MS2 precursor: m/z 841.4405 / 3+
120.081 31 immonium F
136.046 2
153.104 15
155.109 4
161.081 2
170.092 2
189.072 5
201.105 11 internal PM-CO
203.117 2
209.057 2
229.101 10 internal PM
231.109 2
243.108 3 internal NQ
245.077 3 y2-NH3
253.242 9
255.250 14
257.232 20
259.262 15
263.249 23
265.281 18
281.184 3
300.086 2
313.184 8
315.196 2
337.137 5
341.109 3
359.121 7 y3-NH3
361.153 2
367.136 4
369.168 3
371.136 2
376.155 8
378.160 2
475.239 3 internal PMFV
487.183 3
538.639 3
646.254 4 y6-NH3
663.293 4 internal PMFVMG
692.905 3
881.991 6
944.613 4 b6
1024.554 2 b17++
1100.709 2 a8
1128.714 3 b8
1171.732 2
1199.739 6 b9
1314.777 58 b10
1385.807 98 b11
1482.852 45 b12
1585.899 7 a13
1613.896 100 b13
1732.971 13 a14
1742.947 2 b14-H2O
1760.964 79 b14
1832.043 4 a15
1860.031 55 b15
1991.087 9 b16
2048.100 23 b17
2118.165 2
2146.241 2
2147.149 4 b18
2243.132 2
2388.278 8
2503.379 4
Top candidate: (tmtpro)-RVIISAPSADAPMFVMGVNQD
Assignment confidence: almost certain, 99%
Other candidates: nothing close
Monoisotopic mass: 2521.2994 Da; Precursor mass error: +0.1 ppm; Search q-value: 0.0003; Precursor neutral mass: 2521.300 Da; Termini: one end was not made by the enzyme

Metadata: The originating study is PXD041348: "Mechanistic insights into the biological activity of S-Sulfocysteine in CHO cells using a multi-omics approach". Organism of origin: Cricetulus griseus. Conditions of this sample: run type: fraction series; strain: CHO-K1 GS; material: cells; extract: tryptic peptides, high pH reversed-phase fraction; fraction: fraction 3. The protein sample was treated with trypsin for digestion. Instrument: timsTOF Pro.